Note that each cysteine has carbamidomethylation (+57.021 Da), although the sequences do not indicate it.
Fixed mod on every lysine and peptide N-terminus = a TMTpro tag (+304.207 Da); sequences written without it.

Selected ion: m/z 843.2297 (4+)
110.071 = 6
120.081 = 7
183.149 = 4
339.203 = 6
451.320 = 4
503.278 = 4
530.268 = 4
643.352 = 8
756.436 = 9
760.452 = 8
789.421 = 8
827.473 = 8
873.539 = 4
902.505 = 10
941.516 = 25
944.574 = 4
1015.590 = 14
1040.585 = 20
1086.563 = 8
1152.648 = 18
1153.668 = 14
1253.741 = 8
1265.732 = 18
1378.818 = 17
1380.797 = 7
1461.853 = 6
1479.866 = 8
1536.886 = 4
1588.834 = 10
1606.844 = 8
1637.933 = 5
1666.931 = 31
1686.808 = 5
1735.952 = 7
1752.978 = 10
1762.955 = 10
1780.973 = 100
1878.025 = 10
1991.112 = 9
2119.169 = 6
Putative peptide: HAFEIIHLLTGENPLQVLVNAIINSGPR (prob. 99%)
Formula: C147[13C]7H250N40[15N]2O42; Share of listed intensity explained: 48%; Precursor neutral mass: 3368.890 Da; Stretches of unproven order: H1-E4, E12-L15, Q16-V17, N24-R28
Peak assignments:
110.071 = 6 immonium H
120.081 = 7 immonium F
183.149 = 4 none
339.203 = 6 int PLQ
451.320 = 4 none
503.278 = 4 none
530.268 = 4 y5
643.352 = 8 y6
756.436 = 9 y7
760.452 = 8 none
789.421 = 8 b4
827.473 = 8 y8
873.539 = 4 none
902.505 = 10 b5
941.516 = 25 y9
944.574 = 4 none
1015.590 = 14 b6
1040.585 = 20 y10
1086.563 = 8 none
1152.648 = 18 b7
1153.668 = 14 y11
1253.741 = 8 none
1265.732 = 18 b8
1378.818 = 17 b9
1380.797 = 7 y13
1461.853 = 6 b10-18
1479.866 = 8 b10
1536.886 = 4 b11
1588.834 = 10 none
1606.844 = 8 none
1637.933 = 5 none
1666.931 = 31 none
1686.808 = 5 none
1735.952 = 7 none
1752.978 = 10 none
1762.955 = 10 b13-17
1780.973 = 100 none
1878.025 = 10 none
1991.112 = 9 none
2119.169 = 6 none

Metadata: Organism: Rattus norvegicus. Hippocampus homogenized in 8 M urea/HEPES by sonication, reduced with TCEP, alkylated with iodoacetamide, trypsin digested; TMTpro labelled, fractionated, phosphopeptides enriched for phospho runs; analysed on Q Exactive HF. The sample: material: hippocampus; time: aged (70 weeks old at start); tmt mix: ethanol gavage and water gavage rats; fraction: 16. Digestion protease: trypsin. Spectrometer: Q Exactive HF.